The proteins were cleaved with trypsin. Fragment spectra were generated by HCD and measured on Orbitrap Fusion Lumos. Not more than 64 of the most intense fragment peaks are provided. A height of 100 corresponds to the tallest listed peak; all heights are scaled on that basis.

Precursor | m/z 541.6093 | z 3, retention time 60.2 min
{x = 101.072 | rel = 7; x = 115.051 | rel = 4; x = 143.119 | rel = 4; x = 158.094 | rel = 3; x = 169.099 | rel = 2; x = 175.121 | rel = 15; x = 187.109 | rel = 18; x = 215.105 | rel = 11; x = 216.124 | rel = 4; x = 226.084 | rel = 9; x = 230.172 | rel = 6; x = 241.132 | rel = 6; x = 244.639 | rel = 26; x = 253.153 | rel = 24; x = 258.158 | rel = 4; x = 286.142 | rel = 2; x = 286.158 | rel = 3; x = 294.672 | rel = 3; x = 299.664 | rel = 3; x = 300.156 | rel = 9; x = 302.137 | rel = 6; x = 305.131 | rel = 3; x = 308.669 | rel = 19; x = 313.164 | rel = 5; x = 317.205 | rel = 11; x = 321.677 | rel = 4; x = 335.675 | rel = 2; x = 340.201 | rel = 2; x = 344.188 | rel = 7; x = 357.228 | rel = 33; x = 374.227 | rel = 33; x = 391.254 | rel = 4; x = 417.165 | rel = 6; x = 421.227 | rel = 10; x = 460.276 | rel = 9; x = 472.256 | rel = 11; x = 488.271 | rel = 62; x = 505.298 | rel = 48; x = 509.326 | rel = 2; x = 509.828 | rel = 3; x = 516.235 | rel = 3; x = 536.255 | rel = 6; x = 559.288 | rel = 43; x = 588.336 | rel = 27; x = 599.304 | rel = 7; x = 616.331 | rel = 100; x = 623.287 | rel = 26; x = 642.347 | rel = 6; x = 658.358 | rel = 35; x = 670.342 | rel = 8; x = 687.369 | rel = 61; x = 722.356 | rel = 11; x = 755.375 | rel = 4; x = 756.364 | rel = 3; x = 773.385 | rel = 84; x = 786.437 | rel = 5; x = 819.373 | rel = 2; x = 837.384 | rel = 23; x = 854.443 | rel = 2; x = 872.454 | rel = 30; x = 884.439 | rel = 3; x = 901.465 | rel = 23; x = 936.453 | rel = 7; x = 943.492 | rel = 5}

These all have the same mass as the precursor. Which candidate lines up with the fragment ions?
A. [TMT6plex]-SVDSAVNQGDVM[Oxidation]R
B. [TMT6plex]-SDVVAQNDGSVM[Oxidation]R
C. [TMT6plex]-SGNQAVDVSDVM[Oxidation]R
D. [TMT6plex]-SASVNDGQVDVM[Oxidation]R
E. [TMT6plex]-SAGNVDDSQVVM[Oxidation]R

C. For the b and y ions, the match counts are 4 for A, 4 for B, 14 for C, 4 for D and 4 for E.

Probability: 0.99
Fragment matches: Q immonium (101.072); y1-NH3 (158.094); internal-VS-H2O (169.099); y1 (175.121); internal-VS (187.109); internal-VD (215.105); cleaved tag (230.172); y2-CH4SO (258.158); internal-AVD (286.142); internal-DVS (302.137); y2-NH3 (305.131); b1 (317.205); y3-CH4SO (357.228); b2 (374.227); internal-DVSD (417.165); y3 (421.227); a3 (460.276); y4-CH4SO (472.256); b3 (488.271); y4 (536.255); y5-CH4SO (559.288); a4 (588.336); b4-NH3 (599.304); b4 (616.331); y5 (623.287); y6-CH4SO (658.358); b5-NH3 (670.342); b5 (687.369); y6 (722.356); y7-CH4SO (773.385); b6 (786.437); y7-H2O (819.373); y7 (837.384); y8-CH4SO (872.454); b7-NH3 (884.439); b7 (901.465); y8 (936.453); y9-CH4SO (943.492)